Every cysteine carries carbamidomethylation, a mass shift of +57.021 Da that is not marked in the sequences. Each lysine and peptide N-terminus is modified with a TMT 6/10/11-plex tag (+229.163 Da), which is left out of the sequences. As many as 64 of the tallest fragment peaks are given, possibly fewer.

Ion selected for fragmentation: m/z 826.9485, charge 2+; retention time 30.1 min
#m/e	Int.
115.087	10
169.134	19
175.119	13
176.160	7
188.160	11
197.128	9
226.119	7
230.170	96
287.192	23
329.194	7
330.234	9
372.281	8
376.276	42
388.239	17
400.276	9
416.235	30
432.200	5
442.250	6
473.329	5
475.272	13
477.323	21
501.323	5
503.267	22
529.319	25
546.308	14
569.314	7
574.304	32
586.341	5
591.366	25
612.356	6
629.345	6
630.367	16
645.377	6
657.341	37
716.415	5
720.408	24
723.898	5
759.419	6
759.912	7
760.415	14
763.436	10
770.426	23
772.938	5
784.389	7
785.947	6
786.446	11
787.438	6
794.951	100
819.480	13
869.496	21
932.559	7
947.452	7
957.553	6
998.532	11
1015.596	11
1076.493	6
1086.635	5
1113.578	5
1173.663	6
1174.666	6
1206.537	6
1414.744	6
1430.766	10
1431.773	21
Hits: {"GESAM(+15.99)LVENTK": 0.99}
Elemental formula: C64[13C]8H123N15[15N]2O24S
Explained intensity: 63%
Bond coverage: 10 of 10
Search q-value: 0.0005
Organism: Mus musculus
Observed mass: 1651.882 Da
Order not shown by the fragments: none
Assigned peaks: 794.951 -> precursor-CH4SO^2+; 230.170 -> cleaved tag; 376.276 -> y1; 657.341 -> b5-CH4SO; 574.304 -> b4; 416.235 -> b2; 591.366 -> y3; 720.408 -> y4; 770.426 -> b6-CH4SO; 287.192 -> b1; 503.267 -> b3; 477.323 -> y2; 869.496 -> b7-CH4SO; 388.239 -> a2; 546.308 -> a4; 819.480 -> y5; 475.272 -> a3; 1015.596 -> y7-CH4SO; 998.532 -> b8-CH4SO; 932.559 -> y6; 1174.666 -> y9-CH4SO 13C; 1173.663 -> y9-CH4SO; 1086.635 -> y8-CH4SO

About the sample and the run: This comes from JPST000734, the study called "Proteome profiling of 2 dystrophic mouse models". Sample organism: Mus musculus. The peptides result from digestion with trypsin. Spectra from Q Exactive, fragmentation method HCD.